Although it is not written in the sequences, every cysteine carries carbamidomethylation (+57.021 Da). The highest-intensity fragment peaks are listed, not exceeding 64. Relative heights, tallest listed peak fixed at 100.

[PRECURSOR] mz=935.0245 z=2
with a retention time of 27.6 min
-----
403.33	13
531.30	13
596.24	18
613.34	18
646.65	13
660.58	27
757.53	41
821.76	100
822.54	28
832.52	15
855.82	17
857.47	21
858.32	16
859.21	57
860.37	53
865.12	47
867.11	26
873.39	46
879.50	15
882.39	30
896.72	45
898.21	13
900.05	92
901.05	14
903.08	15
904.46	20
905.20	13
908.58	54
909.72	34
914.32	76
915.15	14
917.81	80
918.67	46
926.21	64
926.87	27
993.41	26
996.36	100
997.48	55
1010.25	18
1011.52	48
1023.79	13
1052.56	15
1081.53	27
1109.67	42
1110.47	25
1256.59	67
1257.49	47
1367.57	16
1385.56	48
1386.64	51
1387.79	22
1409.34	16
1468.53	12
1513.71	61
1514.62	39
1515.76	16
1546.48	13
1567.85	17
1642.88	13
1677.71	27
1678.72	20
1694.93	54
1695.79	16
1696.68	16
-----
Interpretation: NLKKEFLHAQEEVKR 99%
Mods: none | Theoretical neutral mass: 1868.0268 Da | Error: +4.1 ppm | Matched intensity: 50% | Bond coverage: 10 of 14 | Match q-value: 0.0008 | Measured neutral mass: 1868.034 Da | Order not fixed by the main ion series: N1-L2, Q10-E11, E12-K14
Annotated peaks:
-----
403.33	13 (n/a)
531.30	13 (y4)
596.24	18 (b5-NH3)
613.34	18 (b5)
646.65	13 (n/a)
660.58	27 (n/a)
757.53	41 (y12^2)
821.76	100 (y13^2)
822.54	28 (n/a)
832.52	15 (n/a)
855.82	17 (n/a)
857.47	21 (n/a)
858.32	16 (n/a)
859.21	57 (y7)
860.37	53 (n/a)
865.12	47 (n/a)
867.11	26 (n/a)
873.39	46 (b7)
879.50	15 (n/a)
882.39	30 (n/a)
896.72	45 (n/a)
898.21	13 (n/a)
900.05	92 (n/a)
901.05	14 (n/a)
903.08	15 (n/a)
904.46	20 (n/a)
905.20	13 (n/a)
908.58	54 (n/a)
909.72	34 (n/a)
914.32	76 (n/a)
915.15	14 (n/a)
917.81	80 (n/a)
918.67	46 (n/a)
926.21	64 (prec-H2O^2)
926.87	27 (n/a)
993.41	26 (b8-NH3)
996.36	100 (y8)
997.48	55 (y8 13C)
1010.25	18 (b8)
1011.52	48 (n/a)
1023.79	13 (n/a)
1052.56	15 (n/a)
1081.53	27 (b9)
1109.67	42 (y9)
1110.47	25 (n/a)
1256.59	67 (y10)
1257.49	47 (y10 13C)
1367.57	16 (y11-H2O)
1385.56	48 (y11)
1386.64	51 (y11 13C)
1387.79	22 (n/a)
1409.34	16 (n/a)
1468.53	12 (n/a)
1513.71	61 (y12)
1514.62	39 (y12 13C)
1515.76	16 (n/a)
1546.48	13 (n/a)
1567.85	17 (n/a)
1642.88	13 (n/a)
1677.71	27 (b14-NH3)
1678.72	20 (b14-NH3 13C)
1694.93	54 (b14)
1695.79	16 (b14 13C)
1696.68	16 (n/a)
-----

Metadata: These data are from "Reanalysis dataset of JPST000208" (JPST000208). Material from Homo sapiens was analysed. Experimental condition: material: cultured cells; health: colorectal cancer; mixed cell lines: SW480 (non-metastatic) and SW620 (metastatic). Cleaved with trypsin. Instrument of acquisition: LTQ Orbitrap Velos. Fragment masses are of low resolution, good to about 0.5 m/z.